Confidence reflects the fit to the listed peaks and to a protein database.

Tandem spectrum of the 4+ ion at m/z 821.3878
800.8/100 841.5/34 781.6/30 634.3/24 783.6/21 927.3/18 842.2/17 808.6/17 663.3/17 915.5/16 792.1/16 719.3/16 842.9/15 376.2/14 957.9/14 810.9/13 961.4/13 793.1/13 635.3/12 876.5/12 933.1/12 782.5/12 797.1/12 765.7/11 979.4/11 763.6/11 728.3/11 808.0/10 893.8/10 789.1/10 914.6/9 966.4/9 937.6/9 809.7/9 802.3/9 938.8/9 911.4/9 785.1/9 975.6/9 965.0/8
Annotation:
376.2 → y1 +K[+229.1629]
634.3 → y3 +EE
781.6 → y4 +F
792.1 → b11²⁺
841.5 → b12²⁺ +V
802.3 → b5-H2O
663.3 → y8²⁺ or b9²⁺
979.4 → y13²⁺ or b14²⁺
635.3 → y3 isotope
782.5 → y4 isotope
Proposed sequence: [+229.1629]-TTPQYMENMEQVFEQC[+57.0215]QQFEEK[+229.1629] (prob. 90%)
Cleavages seen: 5 of 21
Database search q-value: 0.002
Stretches of unproven order: T1-Q11, F13-Q18

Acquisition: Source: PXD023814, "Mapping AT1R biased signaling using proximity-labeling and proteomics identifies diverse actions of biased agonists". The sample comes from Homo sapiens. Sample details: material: cells (streptavidin-enriched proximity-labeled proteins); genotype: doxycycline-inducible AT1R-APEX overexpression; extract: biotin-streptavidin enrichment; method: TMT multiplexed labeling, Orbitrap. Peptides were generated by digestion with trypsin. Spectra were acquired by CID fragmentation. Fragment m/z values are accurate only to about 0.5.